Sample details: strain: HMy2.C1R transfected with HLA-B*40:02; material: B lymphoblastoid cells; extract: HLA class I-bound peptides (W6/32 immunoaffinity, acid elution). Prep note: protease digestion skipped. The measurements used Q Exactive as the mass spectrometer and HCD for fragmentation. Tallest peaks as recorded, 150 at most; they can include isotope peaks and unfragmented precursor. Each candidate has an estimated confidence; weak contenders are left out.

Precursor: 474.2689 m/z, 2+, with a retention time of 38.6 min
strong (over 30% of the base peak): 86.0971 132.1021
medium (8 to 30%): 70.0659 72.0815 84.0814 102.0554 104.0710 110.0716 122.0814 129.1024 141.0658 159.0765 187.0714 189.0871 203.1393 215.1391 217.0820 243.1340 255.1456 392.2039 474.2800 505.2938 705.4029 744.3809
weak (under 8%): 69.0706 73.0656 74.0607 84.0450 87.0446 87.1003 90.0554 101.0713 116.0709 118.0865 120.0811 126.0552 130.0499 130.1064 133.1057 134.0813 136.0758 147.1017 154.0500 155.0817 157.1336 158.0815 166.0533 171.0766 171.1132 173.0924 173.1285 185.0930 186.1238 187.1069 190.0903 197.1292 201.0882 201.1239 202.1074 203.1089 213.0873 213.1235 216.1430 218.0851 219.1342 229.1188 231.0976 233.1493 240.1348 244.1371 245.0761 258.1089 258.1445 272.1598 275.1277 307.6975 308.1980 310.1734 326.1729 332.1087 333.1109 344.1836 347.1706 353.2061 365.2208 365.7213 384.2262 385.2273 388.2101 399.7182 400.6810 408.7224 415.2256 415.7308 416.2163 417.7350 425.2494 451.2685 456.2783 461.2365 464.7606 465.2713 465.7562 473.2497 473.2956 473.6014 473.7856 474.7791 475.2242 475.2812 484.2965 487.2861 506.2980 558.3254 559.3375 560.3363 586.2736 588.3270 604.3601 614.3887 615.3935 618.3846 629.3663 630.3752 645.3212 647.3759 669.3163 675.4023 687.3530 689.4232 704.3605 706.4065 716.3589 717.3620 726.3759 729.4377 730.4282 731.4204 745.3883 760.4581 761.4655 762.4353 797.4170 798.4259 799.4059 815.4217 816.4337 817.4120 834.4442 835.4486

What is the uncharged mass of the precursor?
(m/z − 1.00728) × 2 = 946.523 Da.

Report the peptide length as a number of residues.
8 residues.

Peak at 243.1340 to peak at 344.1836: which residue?
With a residue mass of 101.0477, threonine (T) matches the gap of 101.0496.

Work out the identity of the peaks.
118.0865 y1 +V, 255.1456 y2 +H, 392.2039 y3 +H, 505.2938 y4 +I, 604.3601 y5 +V, 705.4029 y6 +T, 353.2061 y6²⁺, 834.4442 y7 +E, 417.7350 y7²⁺, 243.1340 b2 +LE, 344.1836 b3 +T, 408.7224 y7-H2O²⁺, 326.1729 b3-H2O, 215.1391 a2, 465.2713 precursor-H2O²⁺, 465.7562 precursor-NH3²⁺, 388.2101 internal IHH, 451.2685 internal TVIH, 72.0815 V immonium, 74.0607 T immonium, 84.0450 E-H2O immonium, 86.0971 L/I immonium, 102.0554 E immonium, 110.0716 H immonium, 87.1003 L/I immonium 13C, 216.1430 a2 13C, 244.1371 b2 13C, 506.2980 y4 13C, 706.4065 y6 13C, 835.4486 y7 13C

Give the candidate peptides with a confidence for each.
1) LETVIHHV | 99%
Probably mixed in: GESGLGKSTL [z=2] - 132.1021 y1, 187.0714 b2, 233.1493 y2, 618.3846 y6, 675.4023 y7, 716.3589 b8, 762.4353 y8, 817.4120 b9